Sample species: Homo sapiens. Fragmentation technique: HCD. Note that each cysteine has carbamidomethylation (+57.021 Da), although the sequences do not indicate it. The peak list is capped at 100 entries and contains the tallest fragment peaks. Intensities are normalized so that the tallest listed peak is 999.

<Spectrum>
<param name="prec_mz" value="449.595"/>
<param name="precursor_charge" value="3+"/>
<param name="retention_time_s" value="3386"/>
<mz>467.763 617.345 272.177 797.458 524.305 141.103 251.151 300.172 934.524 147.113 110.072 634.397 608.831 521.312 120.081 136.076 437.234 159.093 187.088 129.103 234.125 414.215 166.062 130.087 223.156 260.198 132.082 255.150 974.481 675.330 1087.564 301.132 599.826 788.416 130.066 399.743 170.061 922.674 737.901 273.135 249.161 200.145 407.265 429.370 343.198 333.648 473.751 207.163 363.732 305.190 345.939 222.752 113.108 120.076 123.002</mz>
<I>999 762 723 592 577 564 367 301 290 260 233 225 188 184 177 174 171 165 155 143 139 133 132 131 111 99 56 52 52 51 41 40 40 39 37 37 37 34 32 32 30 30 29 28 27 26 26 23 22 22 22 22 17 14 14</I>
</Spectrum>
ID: LWIHYINFLK [confident]
Mods: none
Protein's organism: Homo sapiens
Observed mass: 1345.763 Da
Order taken from the database: none
Assignments: 147.113 -> y1 | 260.198 -> y2 | 407.265 -> y3 | 521.312 -> y4 | 634.397 -> y5 | 797.458 -> y6 | 934.524 -> y7 | 467.763 -> y7^2 | 524.305 -> y8^2 | 617.345 -> y9^2 | 300.172 -> b2 | 129.103 -> y1-18 | 130.087 -> y1-17 | 608.831 -> y9-17^2 | 272.177 -> a2 | 223.156 -> int IH-28 | 251.151 -> int IH | 273.135 -> int HY-28 | 301.132 -> int HY | 414.215 -> int IHY | 437.234 -> int WIH | 110.072 -> immonium H | 120.081 -> immonium F | 136.076 -> immonium Y | 159.093 -> immonium W